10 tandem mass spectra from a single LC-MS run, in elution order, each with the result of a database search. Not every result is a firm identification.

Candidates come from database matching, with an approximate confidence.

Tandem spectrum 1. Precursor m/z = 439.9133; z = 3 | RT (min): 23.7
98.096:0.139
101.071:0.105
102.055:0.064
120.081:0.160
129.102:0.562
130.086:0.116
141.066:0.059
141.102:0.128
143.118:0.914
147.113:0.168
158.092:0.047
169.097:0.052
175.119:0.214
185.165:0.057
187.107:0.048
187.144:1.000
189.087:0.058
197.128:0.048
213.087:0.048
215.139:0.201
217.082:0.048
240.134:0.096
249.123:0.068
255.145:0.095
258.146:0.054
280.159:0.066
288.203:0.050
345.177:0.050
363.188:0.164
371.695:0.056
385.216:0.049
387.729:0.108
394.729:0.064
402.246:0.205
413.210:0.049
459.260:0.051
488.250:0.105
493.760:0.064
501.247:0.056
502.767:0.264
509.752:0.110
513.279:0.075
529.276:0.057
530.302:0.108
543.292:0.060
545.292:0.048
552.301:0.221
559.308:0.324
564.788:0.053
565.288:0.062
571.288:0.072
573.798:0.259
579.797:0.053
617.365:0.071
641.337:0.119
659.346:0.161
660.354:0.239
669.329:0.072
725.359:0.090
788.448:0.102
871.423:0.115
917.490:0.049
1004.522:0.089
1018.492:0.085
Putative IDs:
1) TLVSEKTPVSEK (99%)
Identified fragments:
mz,ion
147.113,y1
363.188,y3
559.308,y5
280.159,y5++
660.354,y6
788.448,y7
394.729,y7++
917.490,y8
1004.522,y9
502.767,y9++
552.301,y10++
215.139,b2
129.102,y1-H2O
130.086,y1-NH3
258.146,y2-H2O
345.177,y3-H2O
493.760,y9-H2O++
543.292,y10-H2O++
197.128,b2-H2O
513.279,b10-NH3++
187.144,a2
102.055,imm E

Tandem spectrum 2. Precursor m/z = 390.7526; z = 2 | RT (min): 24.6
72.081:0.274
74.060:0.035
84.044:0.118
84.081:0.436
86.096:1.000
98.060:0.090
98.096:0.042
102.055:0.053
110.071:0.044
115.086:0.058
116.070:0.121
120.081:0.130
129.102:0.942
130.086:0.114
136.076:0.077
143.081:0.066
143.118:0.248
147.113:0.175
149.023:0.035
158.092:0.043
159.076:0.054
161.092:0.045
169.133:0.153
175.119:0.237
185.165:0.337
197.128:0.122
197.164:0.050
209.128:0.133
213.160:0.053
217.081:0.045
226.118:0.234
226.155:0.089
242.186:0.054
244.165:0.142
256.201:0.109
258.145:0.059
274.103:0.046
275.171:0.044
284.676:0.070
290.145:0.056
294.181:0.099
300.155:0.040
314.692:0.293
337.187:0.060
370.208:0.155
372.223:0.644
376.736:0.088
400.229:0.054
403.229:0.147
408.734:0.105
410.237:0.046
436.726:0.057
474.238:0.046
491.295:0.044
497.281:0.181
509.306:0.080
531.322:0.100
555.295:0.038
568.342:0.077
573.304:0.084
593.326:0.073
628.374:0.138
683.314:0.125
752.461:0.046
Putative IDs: unassigned

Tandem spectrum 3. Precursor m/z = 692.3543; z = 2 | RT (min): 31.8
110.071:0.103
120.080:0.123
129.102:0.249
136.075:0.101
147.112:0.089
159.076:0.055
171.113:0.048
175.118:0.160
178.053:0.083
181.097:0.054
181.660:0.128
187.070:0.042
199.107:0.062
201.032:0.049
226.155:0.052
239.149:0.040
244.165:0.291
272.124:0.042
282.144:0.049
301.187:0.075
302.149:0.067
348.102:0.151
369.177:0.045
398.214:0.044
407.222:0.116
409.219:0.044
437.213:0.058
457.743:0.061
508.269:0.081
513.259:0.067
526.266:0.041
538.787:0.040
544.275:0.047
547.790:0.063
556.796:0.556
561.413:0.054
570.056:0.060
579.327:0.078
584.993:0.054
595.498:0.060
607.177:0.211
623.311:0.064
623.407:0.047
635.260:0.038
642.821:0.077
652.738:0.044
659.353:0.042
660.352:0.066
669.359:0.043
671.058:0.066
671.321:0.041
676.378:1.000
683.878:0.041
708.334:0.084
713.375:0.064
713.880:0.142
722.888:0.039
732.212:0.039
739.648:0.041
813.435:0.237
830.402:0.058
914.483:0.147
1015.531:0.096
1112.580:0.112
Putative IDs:
1) VGDPTTHPGSLFR (99%)
Identified fragments:
mz,ion
175.118,y1
579.327,y5
676.378,y6
813.435,y7
407.222,y7++
914.483,y8
457.743,y8++
1015.531,y9
508.269,y9++
1112.580,y10
556.796,y10++
642.821,y12++
272.124,b3
369.177,b4
708.334,b7
659.353,y6-NH3
398.214,y7-H2O++
547.790,y10-H2O++
129.102,a2
171.113,int. PT-CO
181.097,int. PT-H2O
199.107,int. PT
437.213,int. PTTH
110.071,imm H
120.080,imm F

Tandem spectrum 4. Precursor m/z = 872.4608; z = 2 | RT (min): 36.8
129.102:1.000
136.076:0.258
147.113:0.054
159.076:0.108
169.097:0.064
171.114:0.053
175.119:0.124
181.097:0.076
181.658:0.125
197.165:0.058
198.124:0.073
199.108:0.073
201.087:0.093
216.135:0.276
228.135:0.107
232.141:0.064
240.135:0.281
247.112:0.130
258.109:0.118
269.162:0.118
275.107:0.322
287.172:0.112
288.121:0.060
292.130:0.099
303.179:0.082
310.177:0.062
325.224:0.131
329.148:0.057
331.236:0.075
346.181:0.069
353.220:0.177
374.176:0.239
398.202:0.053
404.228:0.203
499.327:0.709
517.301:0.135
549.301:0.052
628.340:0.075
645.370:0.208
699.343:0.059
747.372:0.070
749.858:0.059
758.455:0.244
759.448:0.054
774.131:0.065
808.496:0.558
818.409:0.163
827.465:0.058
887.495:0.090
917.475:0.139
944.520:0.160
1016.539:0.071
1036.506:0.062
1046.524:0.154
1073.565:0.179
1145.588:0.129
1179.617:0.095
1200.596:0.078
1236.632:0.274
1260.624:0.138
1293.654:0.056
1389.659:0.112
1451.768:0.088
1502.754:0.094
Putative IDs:
1) KLLEDVEVATEPTGSR (90%)
Identified fragments:
mz,ion
175.119,y1
747.372,y7
818.409,y8
917.475,y9
1046.524,y10
1145.588,y11
1260.624,y12
1389.659,y13
1502.754,y14
827.465,b7

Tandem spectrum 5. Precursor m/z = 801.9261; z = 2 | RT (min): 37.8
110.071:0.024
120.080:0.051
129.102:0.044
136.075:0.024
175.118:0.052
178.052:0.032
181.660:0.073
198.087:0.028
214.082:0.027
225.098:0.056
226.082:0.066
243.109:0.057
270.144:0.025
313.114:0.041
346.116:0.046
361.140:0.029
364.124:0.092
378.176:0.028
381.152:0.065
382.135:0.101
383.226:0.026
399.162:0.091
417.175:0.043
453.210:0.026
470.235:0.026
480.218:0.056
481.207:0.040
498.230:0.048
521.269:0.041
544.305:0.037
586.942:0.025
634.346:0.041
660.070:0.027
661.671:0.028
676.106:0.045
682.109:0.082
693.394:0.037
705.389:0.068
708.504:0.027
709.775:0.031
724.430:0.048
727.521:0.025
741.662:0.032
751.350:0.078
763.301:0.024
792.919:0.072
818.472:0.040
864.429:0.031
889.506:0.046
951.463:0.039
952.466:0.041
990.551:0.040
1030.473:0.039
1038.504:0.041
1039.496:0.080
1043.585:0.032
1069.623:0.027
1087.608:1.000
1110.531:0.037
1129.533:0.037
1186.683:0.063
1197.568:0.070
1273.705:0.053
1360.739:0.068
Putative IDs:
1) QNSSVPTALALTSASR (99%)
Identified fragments:
mz,ion
175.118,y1
521.269,y5
634.346,y6
705.389,y7
818.472,y8
889.506,y9
990.551,y10
1087.608,y11
544.305,y11++
1186.683,y12
1273.705,y13
1360.739,y14
243.109,b2
417.175,b4
225.098,b2-H2O
226.082,b2-NH3
313.114,b3-NH3
399.162,b4-H2O
498.230,b5-H2O
952.466,b10-NH3
792.919,precursor-H2O++
270.144,int. PTA
383.226,int. PTAL

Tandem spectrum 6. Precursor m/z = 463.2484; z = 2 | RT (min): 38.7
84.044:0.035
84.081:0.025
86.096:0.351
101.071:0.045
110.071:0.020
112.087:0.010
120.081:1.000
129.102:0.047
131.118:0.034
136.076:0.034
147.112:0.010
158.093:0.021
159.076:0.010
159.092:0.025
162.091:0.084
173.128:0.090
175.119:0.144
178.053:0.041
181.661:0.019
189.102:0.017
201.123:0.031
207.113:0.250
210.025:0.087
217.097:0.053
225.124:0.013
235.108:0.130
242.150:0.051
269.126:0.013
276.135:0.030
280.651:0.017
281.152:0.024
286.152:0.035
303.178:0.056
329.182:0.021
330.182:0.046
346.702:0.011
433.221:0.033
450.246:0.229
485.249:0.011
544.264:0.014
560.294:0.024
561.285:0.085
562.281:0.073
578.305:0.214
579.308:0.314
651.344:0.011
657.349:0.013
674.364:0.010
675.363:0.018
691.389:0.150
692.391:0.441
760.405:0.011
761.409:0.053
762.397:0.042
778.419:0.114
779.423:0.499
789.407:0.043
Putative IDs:
1) FSLQFQR (99%)
Identified fragments:
mz,ion
175.119,y1
303.178,y2
450.246,y3
578.305,y4
691.389,y5
778.419,y6
235.108,b2
158.093,y1-NH3
286.152,y2-NH3
433.221,y3-NH3
560.294,y4-H2O
674.364,y5-NH3
760.405,y6-H2O
217.097,b2-H2O
330.182,b3-H2O
207.113,a2
173.128,int. SL-CO
201.123,int. SL
242.150,int. LQ
276.135,int. QF
329.182,int. SLQ
84.044,imm Q-NH3
86.096,imm L/I
101.071,imm Q
112.087,imm R-NH3
120.081,imm F

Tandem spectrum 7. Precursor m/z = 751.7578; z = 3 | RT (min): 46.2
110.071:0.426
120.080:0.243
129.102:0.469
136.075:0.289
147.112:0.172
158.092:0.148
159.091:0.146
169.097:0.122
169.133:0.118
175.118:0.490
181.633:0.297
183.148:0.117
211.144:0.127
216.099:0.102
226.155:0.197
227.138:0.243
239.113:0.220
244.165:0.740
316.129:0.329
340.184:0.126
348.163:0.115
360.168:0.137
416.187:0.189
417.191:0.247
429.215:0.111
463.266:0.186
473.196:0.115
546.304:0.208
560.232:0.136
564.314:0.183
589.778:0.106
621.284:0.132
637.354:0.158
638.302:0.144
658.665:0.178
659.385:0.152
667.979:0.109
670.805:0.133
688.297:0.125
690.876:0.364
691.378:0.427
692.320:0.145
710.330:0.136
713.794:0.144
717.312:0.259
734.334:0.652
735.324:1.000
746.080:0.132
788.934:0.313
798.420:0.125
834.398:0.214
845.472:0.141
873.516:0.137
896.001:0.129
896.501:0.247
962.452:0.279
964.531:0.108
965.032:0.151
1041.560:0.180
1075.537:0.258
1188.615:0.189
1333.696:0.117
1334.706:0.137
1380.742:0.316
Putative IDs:
1) (ac)-AIVHTLPVPLEPARETATAPK (90%)
Identified fragments:
mz,ion
147.112,y1
244.165,y2
1041.560,y10
1380.742,y13
690.876,y13++
788.934,y15++
845.472,y16++
896.001,y17++
964.531,y18++
227.138,b2
463.266,b4
564.314,b5
873.516,b8
129.102,y1-H2O
226.155,y2-H2O
546.304,b5-H2O
659.385,b6-H2O
746.080,precursor-NH3+++
340.184,int. PLE
110.071,imm H
691.378,y13++ isotope
896.501,y17++ isotope
965.032,y18++ isotope

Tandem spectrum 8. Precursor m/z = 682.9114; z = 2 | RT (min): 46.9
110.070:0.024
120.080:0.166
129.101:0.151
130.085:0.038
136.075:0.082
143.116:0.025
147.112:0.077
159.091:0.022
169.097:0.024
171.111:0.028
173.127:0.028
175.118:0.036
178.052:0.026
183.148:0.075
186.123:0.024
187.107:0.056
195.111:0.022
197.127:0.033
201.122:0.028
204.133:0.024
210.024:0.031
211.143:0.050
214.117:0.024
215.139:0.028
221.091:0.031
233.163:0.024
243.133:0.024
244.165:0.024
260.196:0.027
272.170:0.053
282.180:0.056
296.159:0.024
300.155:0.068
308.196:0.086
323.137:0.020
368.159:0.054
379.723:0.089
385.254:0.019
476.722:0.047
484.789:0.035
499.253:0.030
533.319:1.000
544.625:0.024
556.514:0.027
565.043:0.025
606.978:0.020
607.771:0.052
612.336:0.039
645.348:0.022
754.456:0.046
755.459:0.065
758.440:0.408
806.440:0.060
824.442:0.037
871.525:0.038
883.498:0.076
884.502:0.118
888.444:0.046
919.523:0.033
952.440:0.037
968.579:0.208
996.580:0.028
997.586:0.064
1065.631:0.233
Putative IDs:
1) VSLPPIPTVSNIK (99%)
Identified fragments:
mz,ion
147.112,y1
260.196,y2
758.440,y7
379.723,y7++
871.525,y8
968.579,y9
484.789,y9++
1065.631,y10
533.319,y10++
187.107,b2
129.101,y1-H2O
130.085,y1-NH3
169.097,b2-H2O
282.180,b3-H2O
173.127,int. SL-CO
183.148,int. LP-CO
195.111,int. PP
201.122,int. SL
211.143,int. LP
308.196,int. LPP
499.253,int. PTVSN
612.336,int. PTVSNI

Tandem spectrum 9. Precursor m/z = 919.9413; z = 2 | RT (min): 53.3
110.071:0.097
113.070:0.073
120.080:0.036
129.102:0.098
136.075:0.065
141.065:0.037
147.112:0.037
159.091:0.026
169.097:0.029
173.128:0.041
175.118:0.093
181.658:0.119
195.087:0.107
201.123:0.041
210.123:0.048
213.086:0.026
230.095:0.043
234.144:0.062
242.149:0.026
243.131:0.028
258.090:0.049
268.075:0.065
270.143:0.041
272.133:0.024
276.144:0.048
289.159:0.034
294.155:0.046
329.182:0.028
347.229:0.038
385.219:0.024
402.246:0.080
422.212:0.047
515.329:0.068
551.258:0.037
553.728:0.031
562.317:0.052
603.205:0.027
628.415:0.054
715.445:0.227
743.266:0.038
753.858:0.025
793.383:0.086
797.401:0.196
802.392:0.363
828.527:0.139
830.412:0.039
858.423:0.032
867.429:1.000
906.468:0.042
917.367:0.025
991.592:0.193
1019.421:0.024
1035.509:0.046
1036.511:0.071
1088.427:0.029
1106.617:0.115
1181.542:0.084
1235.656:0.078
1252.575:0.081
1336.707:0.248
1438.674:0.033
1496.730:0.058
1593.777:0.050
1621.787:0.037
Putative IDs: none found

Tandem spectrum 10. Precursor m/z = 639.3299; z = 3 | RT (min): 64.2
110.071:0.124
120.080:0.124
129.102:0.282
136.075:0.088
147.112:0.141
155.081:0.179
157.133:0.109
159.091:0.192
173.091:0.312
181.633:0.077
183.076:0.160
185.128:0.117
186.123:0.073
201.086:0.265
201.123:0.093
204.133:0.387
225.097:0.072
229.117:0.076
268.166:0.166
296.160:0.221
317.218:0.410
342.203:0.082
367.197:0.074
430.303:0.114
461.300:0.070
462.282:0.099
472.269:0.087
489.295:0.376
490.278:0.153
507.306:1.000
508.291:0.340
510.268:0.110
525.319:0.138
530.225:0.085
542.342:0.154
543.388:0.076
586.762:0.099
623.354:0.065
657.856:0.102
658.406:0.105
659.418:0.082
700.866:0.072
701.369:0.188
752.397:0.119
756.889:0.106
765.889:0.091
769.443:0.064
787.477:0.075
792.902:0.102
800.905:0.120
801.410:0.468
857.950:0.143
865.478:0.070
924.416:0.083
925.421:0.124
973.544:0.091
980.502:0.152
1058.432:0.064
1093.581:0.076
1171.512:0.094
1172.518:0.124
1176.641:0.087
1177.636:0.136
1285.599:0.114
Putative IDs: no confident match

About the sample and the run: Source organism: Mus musculus. The sample: material: keratinocytes; genotype: Cre-inducible TurboID-MAP3K1 transgenic. Proteins were cut into peptides with trypsin. Which instrument and fragmentation? Orbitrap Eclipse and HCD.